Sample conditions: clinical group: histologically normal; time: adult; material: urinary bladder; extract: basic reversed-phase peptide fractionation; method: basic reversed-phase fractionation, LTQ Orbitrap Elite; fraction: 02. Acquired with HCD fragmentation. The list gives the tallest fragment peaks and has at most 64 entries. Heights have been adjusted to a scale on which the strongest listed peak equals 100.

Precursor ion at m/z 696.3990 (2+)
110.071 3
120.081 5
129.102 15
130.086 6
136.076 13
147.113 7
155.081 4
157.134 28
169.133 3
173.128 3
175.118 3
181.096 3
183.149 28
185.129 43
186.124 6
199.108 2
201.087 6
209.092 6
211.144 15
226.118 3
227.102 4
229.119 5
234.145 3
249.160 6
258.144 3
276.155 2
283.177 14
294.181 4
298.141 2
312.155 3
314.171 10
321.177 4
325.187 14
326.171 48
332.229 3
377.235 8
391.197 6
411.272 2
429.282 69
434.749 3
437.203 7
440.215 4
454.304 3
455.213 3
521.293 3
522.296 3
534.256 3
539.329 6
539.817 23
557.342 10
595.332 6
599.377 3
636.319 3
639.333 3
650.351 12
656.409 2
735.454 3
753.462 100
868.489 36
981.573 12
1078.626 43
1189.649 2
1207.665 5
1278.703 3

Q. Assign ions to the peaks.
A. 147.113 (y1+), 332.229 (y3+), 429.282 (y4+), 557.342 (y5+), 656.409 (y6+), 753.462 (y7+), 377.235 (y7++), 868.489 (y8+), 434.749 (y8++), 981.573 (y9+), 1078.626 (y10+), 539.817 (y10++), 1207.665 (y11+), 1278.703 (y12+), 185.129 (b2+), 314.171 (b3+), 639.333 (b6+), 129.102 (y1-H2O+), 130.086 (y1-NH3+), 411.272 (y4-H2O+), 1189.649 (y11-H2O+), 595.332 (y11-H2O++), 157.134 (a2+), 155.081 (internal PG), 183.149 (internal PL-CO), 186.124 (internal GK), 199.108 (internal EP-CO), 201.087 (internal AE), 209.092 (internal EP-H2O), 211.144 (internal PL), 226.118 (internal QP), 227.102 (internal EP), 229.119 (internal LD), 283.177 (internal PGK), 298.141 (internal AEP), 312.155 (internal DPV), 325.187 (internal PVQ), 326.171 (internal PLD), 440.215 (internal DPVQ), 455.213 (internal EPLD), 522.296 (internal PLDPV), 650.351 (internal PLDPVQ)

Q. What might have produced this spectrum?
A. LAEPLDPVQPGKK, near certain